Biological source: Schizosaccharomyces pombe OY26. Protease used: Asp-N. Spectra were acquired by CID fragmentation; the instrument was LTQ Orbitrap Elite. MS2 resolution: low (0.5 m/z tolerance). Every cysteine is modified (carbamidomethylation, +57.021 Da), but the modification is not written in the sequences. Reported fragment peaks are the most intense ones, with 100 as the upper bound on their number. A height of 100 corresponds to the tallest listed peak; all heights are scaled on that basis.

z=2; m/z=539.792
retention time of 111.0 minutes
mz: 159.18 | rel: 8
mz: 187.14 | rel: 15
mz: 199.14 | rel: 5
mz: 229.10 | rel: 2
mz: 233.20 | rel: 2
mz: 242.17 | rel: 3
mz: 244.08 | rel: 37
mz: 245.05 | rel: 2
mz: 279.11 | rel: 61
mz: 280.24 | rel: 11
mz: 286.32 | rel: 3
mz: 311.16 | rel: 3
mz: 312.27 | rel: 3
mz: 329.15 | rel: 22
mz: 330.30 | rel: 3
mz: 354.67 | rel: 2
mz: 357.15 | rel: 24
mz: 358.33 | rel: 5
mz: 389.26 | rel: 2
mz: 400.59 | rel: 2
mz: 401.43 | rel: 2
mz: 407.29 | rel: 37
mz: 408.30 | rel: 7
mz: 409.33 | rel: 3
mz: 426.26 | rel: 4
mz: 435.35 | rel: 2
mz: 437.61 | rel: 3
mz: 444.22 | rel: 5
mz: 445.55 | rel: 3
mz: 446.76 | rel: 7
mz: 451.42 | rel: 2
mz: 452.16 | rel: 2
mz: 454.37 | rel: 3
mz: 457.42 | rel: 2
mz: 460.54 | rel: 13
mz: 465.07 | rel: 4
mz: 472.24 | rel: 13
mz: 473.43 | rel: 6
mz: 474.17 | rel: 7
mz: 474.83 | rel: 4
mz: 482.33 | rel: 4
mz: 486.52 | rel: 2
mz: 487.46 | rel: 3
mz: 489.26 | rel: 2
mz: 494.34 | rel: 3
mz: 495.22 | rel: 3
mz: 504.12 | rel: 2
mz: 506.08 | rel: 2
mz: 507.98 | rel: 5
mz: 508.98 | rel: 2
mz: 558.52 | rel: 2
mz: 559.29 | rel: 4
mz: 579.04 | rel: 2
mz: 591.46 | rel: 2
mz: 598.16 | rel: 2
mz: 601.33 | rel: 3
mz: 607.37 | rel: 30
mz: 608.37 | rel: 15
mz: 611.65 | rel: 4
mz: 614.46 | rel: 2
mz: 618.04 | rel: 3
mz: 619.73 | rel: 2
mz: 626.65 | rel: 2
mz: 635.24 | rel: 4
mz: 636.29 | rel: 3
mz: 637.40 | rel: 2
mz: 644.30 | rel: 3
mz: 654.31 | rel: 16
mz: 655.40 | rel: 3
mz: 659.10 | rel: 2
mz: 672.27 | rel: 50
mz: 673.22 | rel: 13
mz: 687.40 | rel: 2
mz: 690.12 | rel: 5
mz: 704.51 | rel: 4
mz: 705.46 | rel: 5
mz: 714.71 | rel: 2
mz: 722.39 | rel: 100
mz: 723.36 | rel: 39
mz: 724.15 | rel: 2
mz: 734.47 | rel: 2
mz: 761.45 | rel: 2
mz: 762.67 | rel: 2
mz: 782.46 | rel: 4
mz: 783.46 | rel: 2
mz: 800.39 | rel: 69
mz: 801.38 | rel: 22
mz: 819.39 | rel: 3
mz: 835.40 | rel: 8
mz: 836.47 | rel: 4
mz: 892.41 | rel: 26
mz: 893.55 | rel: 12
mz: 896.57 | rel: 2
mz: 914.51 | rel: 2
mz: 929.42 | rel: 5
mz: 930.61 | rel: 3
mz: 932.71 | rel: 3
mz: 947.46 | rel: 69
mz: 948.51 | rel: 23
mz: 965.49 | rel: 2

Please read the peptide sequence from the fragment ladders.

The precursor's neutral mass is 1077.569 Da, given m/z 539.792 and charge 2+.

y ions, from the C-terminus, starting at water plus a proton (19.018):
y2 279.11: +260.09 = a gap (could be E + M, or F + L/I, or L/I + M(+15.99), or P + Y, in either order)
y3 407.29: +128.18 = K/Q
y5 607.37: +200.08 = a gap (could be A + E, or L/I + S, or T + V, in either order)
y6 722.39: +115.02 = D
y7 835.40: +113.01 = L/I
y8 892.41: +57.01 = G
Spacing between the final y ion and MH+: 186.17 = a gap (could be W, or A + D, or E + G, or S + V, in either order)

From the N-terminus, the b series, with one proton (1.007) as its origin:
b(n) 187.14: +186.13 = a gap (could be W, or A + D, or E + G, or S + V, in either order)
b(n) 244.08: +56.94 = G
b(n) 357.15: +113.07 = L/I
b(n) 472.24: +115.09 = D
b(n) 559.29: +87.05 = S
b(n) 672.27: +112.98 = L/I
b(n) 800.39: +128.12 = K/Q
b(n) 947.46: +147.07 = F
How far from the last b ion to MH+ minus water? 113.11 = L/I

These singly charged ions give only part of the sequence: [186.13]GLDSL(K/Q)FL. Read L as L or I.

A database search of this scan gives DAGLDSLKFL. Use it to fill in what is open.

186.13 = DA (calculated 186.064)
Peptide mass: 1077.571 Da (calculated).

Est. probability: 0.99
Annotated peaks: y2 279.11 | y3 407.29 | y5 607.37 | y6 722.39 | y7 835.40 | y8 892.41 | b2 187.14 | b3 244.08 | b4 357.15 | b5 472.24 | b6 559.29 | b7 672.27 | b8 800.39 | b9 947.46 | b7-H2O 654.31 | b8-H2O 782.46 | b9-H2O 929.42 | a4 329.15 | a5 444.22 | a7 644.30 | b4 isotope 358.33 | y3 isotope 408.30 | y5 isotope 608.37 | b7-H2O isotope 655.40 | b7 isotope 673.22 | y6 isotope 723.36 | b8 isotope 801.38 | y7 isotope 836.47 | y8 isotope 893.55 | b9-H2O isotope 930.61 | b9 isotope 948.51